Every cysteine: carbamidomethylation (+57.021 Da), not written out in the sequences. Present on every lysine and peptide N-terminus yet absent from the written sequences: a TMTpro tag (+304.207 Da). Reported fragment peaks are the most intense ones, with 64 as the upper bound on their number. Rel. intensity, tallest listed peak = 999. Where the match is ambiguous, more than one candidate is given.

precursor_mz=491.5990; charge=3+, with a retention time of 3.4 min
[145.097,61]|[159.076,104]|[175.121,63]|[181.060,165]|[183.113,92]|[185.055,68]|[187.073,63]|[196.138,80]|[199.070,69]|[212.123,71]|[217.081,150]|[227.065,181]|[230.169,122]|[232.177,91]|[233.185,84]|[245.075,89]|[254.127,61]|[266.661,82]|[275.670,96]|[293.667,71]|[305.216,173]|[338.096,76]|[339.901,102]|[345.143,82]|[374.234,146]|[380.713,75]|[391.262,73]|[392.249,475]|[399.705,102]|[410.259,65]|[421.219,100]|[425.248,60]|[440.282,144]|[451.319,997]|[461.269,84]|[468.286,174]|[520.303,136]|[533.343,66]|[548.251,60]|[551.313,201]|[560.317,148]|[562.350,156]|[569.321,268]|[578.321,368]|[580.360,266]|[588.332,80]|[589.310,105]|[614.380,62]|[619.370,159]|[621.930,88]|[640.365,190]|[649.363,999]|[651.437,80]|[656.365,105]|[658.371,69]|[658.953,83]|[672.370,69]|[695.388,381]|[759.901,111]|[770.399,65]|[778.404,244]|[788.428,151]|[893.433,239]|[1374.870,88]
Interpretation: SWAEDEK, 0.98
Modified residues: only the fixed ones | Molecular formula: C53[13C]14H103N11[15N]4O21 | Calculated mass: 1471.7804 Da | Intensity explained: 49% | Cleavages seen: 6 of 6 | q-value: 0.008 | Protein match: Laminin subunit beta-2 (LAMB2, P55268) | Location: 1595-1601 | Taxon: Homo sapiens | Measured neutral mass: 1471.775 Da | Order not fixed by the main ion series: none
What each peak is: 649.363 (b_3) | 451.319 (y_1) | 392.249 (b_1) | 695.388 (y_3) | 578.321 (b_2) | 580.360 (y_2) | 778.404 (b_4) | 893.433 (b_5) | 227.065 (ED-H2O internal) | 305.216 (cleaved tag) | 562.350 (y_2-H2O) | 217.081 (ED-CO internal) | 560.317 (b_2-H2O) | 245.075 (ED internal)

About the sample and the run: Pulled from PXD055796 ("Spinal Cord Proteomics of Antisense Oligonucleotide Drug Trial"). The biological source of the sample is Homo sapiens. Sample conditions: run type: fraction series; material: spinal cord tissue; extract: high-pH reversed-phase peptide fraction; fraction: 58. The proteins were cleaved with trypsin. Instrument used: Orbitrap Astral. Fragmentation used: HCD.